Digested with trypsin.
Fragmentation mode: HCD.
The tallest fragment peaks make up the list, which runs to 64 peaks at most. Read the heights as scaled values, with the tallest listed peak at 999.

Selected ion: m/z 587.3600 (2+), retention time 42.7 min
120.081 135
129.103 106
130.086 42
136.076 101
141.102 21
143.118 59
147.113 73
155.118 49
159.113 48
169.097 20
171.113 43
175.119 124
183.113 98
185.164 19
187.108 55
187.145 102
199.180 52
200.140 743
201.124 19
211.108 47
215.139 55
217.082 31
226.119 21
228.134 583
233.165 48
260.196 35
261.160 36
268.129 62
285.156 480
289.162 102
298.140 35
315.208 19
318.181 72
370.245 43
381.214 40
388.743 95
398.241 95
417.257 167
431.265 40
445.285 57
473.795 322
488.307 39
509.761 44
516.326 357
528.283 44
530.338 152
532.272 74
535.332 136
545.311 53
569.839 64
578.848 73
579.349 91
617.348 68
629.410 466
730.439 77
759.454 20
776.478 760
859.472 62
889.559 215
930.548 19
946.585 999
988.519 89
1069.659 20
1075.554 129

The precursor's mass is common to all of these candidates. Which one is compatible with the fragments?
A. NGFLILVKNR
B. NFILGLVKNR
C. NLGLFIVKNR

C, sequence NLGLFIVKNR. Ion types: b and y; matched: 8 for A, 8 for B and 17 for C.

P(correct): 0.99
Labelled peaks: 120.081 imm. F; 143.118 internal LG-CO; 171.113 internal LG; 175.119 y1; 200.140 a2; 211.108 b2-NH3; 228.134 b2; 233.165 internal LF-CO; 261.160 internal LF; 268.129 b3-NH3; 285.156 b3; 289.162 y2; 315.208 y5++; 318.181 internal GLF; 370.245 a4; 381.214 b4-NH3; 388.743 y6++; 398.241 b4; 417.257 y3; 431.265 internal LGLF; 445.285 y7++; 473.795 y8++; 516.326 y4; 528.283 b5-NH3; 530.338 y9++; 545.311 b5; 578.848 precursor-NH3++; 579.349 precursor-NH3++ isotope; 629.410 y5; 759.454 y6-NH3; 776.478 y6; 889.559 y7; 946.585 y8